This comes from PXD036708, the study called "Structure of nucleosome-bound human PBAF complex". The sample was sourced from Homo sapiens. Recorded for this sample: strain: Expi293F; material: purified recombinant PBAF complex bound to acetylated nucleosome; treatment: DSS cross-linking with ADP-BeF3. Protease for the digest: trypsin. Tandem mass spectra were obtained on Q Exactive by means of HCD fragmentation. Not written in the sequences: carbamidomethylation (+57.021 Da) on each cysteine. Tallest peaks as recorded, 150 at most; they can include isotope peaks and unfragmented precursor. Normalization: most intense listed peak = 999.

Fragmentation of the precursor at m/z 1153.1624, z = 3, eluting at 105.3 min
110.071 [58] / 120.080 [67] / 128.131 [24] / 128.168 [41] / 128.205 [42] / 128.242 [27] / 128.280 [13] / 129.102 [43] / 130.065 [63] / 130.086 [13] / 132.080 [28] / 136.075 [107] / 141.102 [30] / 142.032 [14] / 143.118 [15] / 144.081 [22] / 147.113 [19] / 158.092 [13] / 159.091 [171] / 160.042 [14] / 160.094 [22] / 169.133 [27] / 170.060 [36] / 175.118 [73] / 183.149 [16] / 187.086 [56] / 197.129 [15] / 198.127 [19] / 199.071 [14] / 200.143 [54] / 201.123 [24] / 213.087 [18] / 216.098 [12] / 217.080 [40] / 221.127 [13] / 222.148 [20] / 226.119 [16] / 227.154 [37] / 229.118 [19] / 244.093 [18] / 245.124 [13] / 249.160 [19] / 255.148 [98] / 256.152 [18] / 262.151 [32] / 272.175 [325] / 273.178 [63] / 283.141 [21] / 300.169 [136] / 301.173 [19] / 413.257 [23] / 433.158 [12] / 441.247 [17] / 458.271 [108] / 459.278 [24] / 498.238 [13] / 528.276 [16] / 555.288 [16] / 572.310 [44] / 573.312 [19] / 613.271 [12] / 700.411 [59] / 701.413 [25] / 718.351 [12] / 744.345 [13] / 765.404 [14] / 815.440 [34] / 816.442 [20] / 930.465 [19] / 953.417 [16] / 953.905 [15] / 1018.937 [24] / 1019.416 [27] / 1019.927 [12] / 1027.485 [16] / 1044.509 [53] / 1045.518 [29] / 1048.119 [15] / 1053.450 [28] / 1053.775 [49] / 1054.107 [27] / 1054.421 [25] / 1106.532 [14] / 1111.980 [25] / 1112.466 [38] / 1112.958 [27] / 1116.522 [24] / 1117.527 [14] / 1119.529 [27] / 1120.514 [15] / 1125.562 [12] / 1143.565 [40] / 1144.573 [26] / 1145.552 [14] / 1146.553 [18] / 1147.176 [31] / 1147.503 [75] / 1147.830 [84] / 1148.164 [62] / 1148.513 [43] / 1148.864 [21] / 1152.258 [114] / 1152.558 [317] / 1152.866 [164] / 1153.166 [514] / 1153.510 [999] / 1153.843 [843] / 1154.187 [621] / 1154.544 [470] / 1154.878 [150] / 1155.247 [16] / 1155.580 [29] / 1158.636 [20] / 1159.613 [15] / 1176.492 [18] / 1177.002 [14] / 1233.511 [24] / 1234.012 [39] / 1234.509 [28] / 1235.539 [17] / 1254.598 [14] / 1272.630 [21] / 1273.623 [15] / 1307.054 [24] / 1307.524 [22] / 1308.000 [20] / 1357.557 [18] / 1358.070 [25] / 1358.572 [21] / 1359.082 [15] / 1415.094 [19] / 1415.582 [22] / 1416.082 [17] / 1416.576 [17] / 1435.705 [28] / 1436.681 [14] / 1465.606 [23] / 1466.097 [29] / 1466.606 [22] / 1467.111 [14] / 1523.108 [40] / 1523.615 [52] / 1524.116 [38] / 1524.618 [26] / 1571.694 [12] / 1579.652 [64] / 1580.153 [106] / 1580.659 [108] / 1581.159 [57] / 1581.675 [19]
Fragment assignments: 175.118 -> y_1 +R; 262.151 -> y_2 +S; 458.271 -> y_4 +PV; 572.310 -> y_5 +N; 700.411 -> y_6 +K; 815.440 -> y_7 +D; 930.465 -> y_8 +D; 1044.509 -> y_9 +N; 1143.565 -> y_10 +V; 1272.630 -> y_11 +E; 1435.705 -> y_12 +Y; 718.351 -> y_12^2; 953.417 -> y_16^2; 1018.937 -> y_17^2 +M; 1111.980 -> y_18^2 +W; 1176.492 -> y_19^2 +E; 1233.511 -> y_20^2 +N; 1307.054 -> y_21^2 +F; 1357.557 -> y_22^2 +T; 1415.094 -> y_23^2 +D; 1465.606 -> y_24^2 +T; 1523.108 -> y_25^2 +D; 1579.652 -> y_26^2 +L; 1053.450 -> y_26^3; 300.169 -> b_2 +WI; 413.257 -> b_3 +L; 528.276 -> b_4 +D; 744.345 -> b_6 +TD; 1106.532 -> b_9 +TFN; 1235.539 -> b_10 +E; 158.092 -> y_1-NH3; 245.124 -> y_2-NH3; 441.247 -> y_4-NH3; 221.127 -> y_4-NH3^2; 555.288 -> y_5-NH3; 1027.485 -> y_9-NH3; 1125.562 -> y_10-H2O; 1254.598 -> y_11-H2O; 272.175 -> a_2; 1147.176 -> prec-H2O^3; 1147.503 -> prec-NH3^3; 1153.166 -> prec^3; 169.133 -> internal PV-CO; 197.129 -> internal PV; 201.123 -> internal LD-CO; 216.098 -> internal NE-CO; 229.118 -> internal LD; 244.093 -> internal NE; 433.158 -> internal DTDT; 120.080 -> Imm-F; 136.075 -> Imm-Y; 159.091 -> Imm-W; 160.094 -> Imm-W isotope; 273.178 -> a_2 isotope; 301.173 -> b_2 isotope; 459.278 -> y_4 isotope; 573.312 -> y_5 isotope; 701.413 -> y_6 isotope; 816.442 -> y_7 isotope; 1045.518 -> y_9 isotope; 1144.573 -> y_10 isotope; 1147.830 -> prec-NH3^3 isotope; 1148.164 -> prec-NH3^3 2nd isotope; 1153.510 -> prec^3 isotope; 1153.843 -> prec^3 2nd isotope; 1154.187 -> prec^3 3rd isotope; 1177.002 -> y_19^2 isotope; 1234.012 -> y_20^2 isotope; 1234.509 -> y_20^2 2nd isotope; 1273.623 -> y_11 isotope; 1358.070 -> y_22^2 isotope; 1358.572 -> y_22^2 2nd isotope; 1359.082 -> y_22^2 3rd isotope; 1466.097 -> y_24^2 isotope; 1466.606 -> y_24^2 2nd isotope; 1467.111 -> y_24^2 3rd isotope; 1523.615 -> y_25^2 isotope; 1524.116 -> y_25^2 2nd isotope; 1524.618 -> y_25^2 3rd isotope; 1580.153 -> y_26^2 isotope; 1580.659 -> y_26^2 2nd isotope; 1581.159 -> y_26^2 3rd isotope
Rank 1: WILDTDTFNEWMN[-17.0265]EEDYEVNDDKNPVSR
Posterior probability: 70%
Neutral mass: 3456.465 Da